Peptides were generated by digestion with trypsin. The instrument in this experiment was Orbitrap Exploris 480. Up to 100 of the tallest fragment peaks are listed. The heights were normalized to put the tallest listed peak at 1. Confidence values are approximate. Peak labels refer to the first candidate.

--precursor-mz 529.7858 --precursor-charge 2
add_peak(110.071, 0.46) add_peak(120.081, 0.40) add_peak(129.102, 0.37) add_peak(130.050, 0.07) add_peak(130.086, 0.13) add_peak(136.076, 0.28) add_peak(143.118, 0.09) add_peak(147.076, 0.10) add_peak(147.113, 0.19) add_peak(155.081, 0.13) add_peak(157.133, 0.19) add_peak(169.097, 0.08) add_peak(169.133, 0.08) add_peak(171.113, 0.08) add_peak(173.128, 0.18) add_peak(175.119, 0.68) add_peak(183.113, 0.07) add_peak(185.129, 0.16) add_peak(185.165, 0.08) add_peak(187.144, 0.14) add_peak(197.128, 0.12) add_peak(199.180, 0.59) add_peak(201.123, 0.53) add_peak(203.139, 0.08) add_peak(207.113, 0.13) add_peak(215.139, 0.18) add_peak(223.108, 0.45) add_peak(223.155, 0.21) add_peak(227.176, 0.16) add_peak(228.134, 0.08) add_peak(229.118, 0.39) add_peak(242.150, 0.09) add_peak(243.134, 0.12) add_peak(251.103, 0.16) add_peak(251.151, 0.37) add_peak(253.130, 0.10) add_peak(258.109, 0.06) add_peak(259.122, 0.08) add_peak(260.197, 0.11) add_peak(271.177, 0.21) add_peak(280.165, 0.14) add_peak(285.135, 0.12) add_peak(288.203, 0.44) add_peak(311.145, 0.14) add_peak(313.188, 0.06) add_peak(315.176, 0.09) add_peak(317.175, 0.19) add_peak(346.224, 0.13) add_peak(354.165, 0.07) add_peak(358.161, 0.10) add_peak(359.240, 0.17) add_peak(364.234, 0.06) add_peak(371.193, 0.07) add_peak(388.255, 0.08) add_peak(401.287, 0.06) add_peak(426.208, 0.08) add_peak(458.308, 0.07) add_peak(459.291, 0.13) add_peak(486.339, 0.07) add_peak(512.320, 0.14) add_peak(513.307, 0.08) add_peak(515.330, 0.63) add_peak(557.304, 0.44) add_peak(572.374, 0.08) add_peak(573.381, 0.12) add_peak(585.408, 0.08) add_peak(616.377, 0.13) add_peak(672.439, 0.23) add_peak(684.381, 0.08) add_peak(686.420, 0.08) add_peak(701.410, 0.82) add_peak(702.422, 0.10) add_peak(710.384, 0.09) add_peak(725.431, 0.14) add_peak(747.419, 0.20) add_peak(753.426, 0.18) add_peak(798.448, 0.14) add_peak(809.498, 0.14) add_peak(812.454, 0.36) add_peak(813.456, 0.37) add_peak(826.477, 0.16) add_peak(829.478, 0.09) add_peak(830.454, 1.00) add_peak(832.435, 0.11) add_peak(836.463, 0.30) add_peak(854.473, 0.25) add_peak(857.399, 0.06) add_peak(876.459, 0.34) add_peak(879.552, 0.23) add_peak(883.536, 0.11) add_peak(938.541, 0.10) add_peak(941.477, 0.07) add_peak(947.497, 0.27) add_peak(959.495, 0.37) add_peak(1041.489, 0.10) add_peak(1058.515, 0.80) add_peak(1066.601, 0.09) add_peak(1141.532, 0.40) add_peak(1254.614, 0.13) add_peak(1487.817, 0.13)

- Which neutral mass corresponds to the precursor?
  The calculation (m/z − 1.00728) × 2 returns 1057.557 Da.

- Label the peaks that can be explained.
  {"175.12": "y(1)", "288.20": "y(2)", "359.24": "y(3)", "458.31": "y(4)", "515.33": "y(5)", "701.41": "y(6)", "830.45": "y(7)", "959.50": "y(8)", "229.12": "b(2)", "358.16": "b(3)", "271.18": "y(2)-NH3", "684.38": "y(6)-NH3", "941.48": "y(8)-H2O", "201.12": "a(2)", "228.13": "internal GVA"}

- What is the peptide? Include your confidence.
  VEEWGVALR 99%

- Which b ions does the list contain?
  b2 and b3.

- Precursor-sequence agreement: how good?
  Expected m/z 529.7851; deviation +1.3 ppm.